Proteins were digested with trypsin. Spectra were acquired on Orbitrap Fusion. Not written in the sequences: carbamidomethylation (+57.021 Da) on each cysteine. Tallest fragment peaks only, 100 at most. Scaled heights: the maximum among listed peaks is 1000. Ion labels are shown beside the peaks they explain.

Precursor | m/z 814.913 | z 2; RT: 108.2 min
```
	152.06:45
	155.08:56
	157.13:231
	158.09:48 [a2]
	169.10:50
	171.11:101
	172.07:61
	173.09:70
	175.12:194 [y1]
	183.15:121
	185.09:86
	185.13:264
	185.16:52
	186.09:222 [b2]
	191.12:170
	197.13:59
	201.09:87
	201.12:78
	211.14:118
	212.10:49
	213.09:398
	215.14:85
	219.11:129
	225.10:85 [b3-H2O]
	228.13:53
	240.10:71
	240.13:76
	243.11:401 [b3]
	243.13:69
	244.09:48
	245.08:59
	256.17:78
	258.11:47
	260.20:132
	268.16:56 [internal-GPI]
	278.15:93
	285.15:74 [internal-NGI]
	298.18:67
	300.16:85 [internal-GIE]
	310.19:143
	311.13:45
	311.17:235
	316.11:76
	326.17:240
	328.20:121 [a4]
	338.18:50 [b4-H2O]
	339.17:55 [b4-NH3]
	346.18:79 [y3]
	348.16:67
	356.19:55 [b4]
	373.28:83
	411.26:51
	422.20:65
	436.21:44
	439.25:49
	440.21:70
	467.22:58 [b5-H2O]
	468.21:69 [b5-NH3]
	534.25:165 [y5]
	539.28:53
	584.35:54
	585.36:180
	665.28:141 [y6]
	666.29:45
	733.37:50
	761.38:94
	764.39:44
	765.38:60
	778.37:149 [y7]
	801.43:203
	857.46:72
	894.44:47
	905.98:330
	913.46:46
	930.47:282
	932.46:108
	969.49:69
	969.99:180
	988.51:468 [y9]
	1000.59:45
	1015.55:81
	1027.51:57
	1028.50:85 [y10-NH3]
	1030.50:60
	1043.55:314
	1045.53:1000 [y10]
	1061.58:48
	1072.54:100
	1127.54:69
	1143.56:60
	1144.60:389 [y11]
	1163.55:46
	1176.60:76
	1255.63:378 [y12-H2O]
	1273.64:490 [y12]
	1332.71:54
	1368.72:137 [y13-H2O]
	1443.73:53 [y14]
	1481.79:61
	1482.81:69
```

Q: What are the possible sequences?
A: ANGIEVGPILMGMGNR
Assignment confidence: 0.99

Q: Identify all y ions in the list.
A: y1, y3, y5, y6, y7, y9, y10, y11, y12 and y14.